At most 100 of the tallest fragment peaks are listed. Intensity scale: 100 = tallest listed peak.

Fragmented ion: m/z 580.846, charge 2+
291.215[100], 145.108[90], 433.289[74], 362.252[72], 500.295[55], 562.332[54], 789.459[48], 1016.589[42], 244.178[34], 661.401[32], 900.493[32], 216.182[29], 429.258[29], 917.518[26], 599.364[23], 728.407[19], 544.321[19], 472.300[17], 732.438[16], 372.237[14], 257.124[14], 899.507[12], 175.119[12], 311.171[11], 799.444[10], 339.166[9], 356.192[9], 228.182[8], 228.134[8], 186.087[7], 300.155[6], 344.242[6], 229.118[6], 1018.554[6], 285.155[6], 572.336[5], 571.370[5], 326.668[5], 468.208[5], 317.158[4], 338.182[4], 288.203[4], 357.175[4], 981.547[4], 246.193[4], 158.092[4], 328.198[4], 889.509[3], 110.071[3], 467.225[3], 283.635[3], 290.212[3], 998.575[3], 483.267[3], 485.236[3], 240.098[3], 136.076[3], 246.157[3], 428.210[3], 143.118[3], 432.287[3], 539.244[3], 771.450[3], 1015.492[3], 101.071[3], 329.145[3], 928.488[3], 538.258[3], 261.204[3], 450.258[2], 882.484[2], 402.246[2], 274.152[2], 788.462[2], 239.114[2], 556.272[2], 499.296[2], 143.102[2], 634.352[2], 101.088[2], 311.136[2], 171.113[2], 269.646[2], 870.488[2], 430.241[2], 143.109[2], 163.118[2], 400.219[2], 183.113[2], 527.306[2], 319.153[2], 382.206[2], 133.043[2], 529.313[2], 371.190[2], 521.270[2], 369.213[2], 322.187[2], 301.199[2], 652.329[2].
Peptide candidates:
1. [+144.1021]-VQGAVEAAK[+144.1021] (99%)
Formula: C45[13C]6H89N13[15N]2O15
Theoretical neutral mass: 1159.6805 Da
Bonds covered: 8 of 8
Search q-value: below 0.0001
Taxon: Mus musculus
Residues the ladder does not order: none
Fragment annotation: 291.215 y1, 362.252 y2, 433.289 y3, 562.332 y4, 661.401 y5, 732.438 y6, 789.459 y7, 917.518 y8, 244.178 b1, 372.237 b2, 429.258 b3, 500.295 b4, 599.364 b5, 728.407 b6, 799.444 b7, 870.488 b8, 544.321 y4-H2O, 771.450 y7-H2O, 899.507 y8-H2O, 900.493 y8-NH3, 450.258 y8-H2O++, 483.267 b4-NH3, 216.182 a1, 344.242 a2, 472.300 a4, 571.370 a5, 572.336 precursor-NH3++, 143.118 internal AV-CO, 158.092 internal QG-CO, 171.113 internal AV, 186.087 internal QG, 228.134 internal GAV, 229.118 internal VE, 257.124 internal QGA, 300.155 internal AVE, 356.192 internal QGAV, 357.175 internal GAVE, 371.190 internal AVEA, 101.071 imm. Q, 145.108 whole tag

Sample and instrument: Species sampled: Mus musculus. Proteolytic enzyme: trypsin. The spectra were recorded on Q Exactive.